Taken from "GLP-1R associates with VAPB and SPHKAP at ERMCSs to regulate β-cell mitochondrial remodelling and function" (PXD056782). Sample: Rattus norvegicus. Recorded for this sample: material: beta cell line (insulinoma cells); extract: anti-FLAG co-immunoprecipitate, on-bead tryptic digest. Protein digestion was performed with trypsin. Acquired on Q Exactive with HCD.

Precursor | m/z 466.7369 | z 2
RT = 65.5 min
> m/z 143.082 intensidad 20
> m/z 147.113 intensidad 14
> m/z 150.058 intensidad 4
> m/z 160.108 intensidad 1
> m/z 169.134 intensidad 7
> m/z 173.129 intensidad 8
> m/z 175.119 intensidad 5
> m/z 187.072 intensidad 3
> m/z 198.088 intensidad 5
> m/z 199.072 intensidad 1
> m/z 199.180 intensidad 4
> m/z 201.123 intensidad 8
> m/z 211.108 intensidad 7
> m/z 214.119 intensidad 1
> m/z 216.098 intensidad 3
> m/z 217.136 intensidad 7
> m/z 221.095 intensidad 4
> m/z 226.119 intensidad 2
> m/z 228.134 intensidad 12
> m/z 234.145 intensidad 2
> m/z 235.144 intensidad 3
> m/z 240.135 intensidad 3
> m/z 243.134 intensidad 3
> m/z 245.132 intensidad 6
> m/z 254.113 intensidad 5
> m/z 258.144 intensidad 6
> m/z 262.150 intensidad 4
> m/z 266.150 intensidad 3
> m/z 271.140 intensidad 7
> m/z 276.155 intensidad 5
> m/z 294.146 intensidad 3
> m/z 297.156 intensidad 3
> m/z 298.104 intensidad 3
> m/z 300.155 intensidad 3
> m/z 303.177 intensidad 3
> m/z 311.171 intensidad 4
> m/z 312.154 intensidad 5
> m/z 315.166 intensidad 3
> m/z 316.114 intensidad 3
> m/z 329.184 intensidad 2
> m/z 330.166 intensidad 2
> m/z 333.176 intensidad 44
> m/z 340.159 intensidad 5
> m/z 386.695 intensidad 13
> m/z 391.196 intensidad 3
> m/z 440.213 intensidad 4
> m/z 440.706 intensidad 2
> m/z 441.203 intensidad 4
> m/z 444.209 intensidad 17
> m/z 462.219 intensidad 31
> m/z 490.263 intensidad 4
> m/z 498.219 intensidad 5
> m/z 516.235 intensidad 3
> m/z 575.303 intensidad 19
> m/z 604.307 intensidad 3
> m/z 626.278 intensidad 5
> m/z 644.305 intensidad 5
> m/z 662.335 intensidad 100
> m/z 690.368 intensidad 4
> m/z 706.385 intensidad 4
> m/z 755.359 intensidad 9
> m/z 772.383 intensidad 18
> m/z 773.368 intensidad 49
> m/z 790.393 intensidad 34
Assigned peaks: b_1 143.082; y_1 147.113; SL-CO internal 173.129; EG internal 187.072; QS-H2O internal 198.088; SL internal 201.123; QS internal 216.098; LE internal 243.134; b_2-NH3 254.113; y_2-H2O 258.144; b_2 271.140; y_2 276.155; EGE-H2O internal 298.104; LEG internal 300.155; QSL-H2O internal 311.171; SLE-H2O internal 312.154; y_3-H2O 315.166; EGE internal 316.114; QSL internal 329.184; SLE internal 330.166; y_3 333.176; b_3-H2O 340.159; y_7-H2O 2+ 386.695; y_4-H2O 444.209; y_4 462.219; y_5 575.303; y_6 662.335; y_7-H2O 772.383; y_7-NH3 773.368; y_7 790.393
Possible sequences:
1. [Carbamyl]-VQSLEGEK (90%)
Modified residues: carbamylation on the N-terminus
Molecular formula: C38H65N11O16
Theoretical neutral mass: 931.4611 Da
Intensity explained: 76%
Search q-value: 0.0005
From protein: Microtubule-associated protein 1B (Map1b, P15205)
Residues: 1763-1770
Measured neutral mass: 931.459 Da
Residues whose order the peaks leave open: none